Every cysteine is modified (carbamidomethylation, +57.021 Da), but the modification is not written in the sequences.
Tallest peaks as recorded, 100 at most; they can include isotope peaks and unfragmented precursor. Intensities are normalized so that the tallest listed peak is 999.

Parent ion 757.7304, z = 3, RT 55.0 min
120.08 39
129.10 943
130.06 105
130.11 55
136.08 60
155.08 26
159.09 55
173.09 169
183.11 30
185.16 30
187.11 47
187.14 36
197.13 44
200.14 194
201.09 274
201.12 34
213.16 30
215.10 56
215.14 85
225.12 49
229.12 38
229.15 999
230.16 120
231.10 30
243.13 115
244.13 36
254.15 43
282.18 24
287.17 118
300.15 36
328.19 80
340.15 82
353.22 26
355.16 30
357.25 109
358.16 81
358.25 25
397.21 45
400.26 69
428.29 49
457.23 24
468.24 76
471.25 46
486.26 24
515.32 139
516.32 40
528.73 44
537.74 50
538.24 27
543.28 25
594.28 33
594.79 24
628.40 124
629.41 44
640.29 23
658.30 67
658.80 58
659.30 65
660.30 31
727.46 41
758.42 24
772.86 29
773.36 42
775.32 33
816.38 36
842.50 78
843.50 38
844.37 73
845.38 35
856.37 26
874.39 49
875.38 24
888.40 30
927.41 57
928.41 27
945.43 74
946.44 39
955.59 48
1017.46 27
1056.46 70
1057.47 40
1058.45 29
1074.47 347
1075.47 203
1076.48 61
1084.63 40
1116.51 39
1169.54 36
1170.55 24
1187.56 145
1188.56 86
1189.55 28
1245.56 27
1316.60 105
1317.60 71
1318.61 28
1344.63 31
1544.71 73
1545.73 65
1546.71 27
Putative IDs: {"AEVDKDWTEIELDVLSAKPL": "99%"}
Calculated monoisotopic mass: 2270.1682 Da | Matched intensity: 70% | Cleavages seen: 15 of 19 | Measured neutral mass: 2270.169 Da | Residues whose order the peaks leave open: A1-E2, D4-K5, W7-T8, P19-L20
Annotated peaks:
* 159.09 = imm(W)
* 173.09 = a2
* 185.16 = internal VL-CO
* 187.11 = internal VD-CO
* 200.14 = internal AK
* 201.09 = b2
* 213.16 = internal VL
* 215.10 = internal VD
* 215.14 = internal EI-CO
* 225.12 = internal EI-H2O
* 229.15 = y2
* 230.16 = y2 isotope
* 231.10 = internal TE
* 243.13 = internal EI
* 244.13 = internal DK
* 287.17 = internal SAK
* 300.15 = b3
* 328.19 = internal LDV
* 340.15 = internal ELD-H2O
* 357.25 = y3
* 358.16 = internal ELD
* 358.25 = y3 isotope
* 400.26 = internal LSAK
* 428.29 = y4
* 457.23 = internal ELDV
* 471.25 = internal IELD
* 515.32 = y5
* 516.32 = y5 isotope
* 528.73 = b9-H2O^2+
* 537.74 = b9^2+
* 538.24 = b9^2+ isotope
* 543.28 = b5
* 594.28 = b10^2+
* 594.79 = b10^2+ isotope
* 628.40 = y6
* 629.41 = y6 isotope
* 640.29 = b6-H2O
* 658.30 = b6
* 727.46 = y7
* 772.86 = b13^2+
* 773.36 = b13^2+ isotope
* 842.50 = y8
* 843.50 = y8 isotope
* 927.41 = b8-H2O
* 928.41 = b8-H2O isotope
* 945.43 = b8
* 946.44 = b8 isotope
* 955.59 = y9
* 1056.46 = b9-H2O
* 1057.47 = b9-H2O isotope
* 1074.47 = b9
* 1075.47 = b9 isotope
* 1076.48 = b9 2nd isotope
* 1084.63 = y10
* 1169.54 = b10-H2O
* 1170.55 = b10-H2O isotope
* 1187.56 = b10
* 1188.56 = b10 isotope
* 1316.60 = b11
* 1317.60 = b11 isotope
* 1318.61 = b11 2nd isotope
* 1544.71 = b13
* 1545.73 = b13 isotope

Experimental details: The digesting enzyme was trypsin. The spectra come from Orbitrap Exploris 480, and fragmentation was by HCD.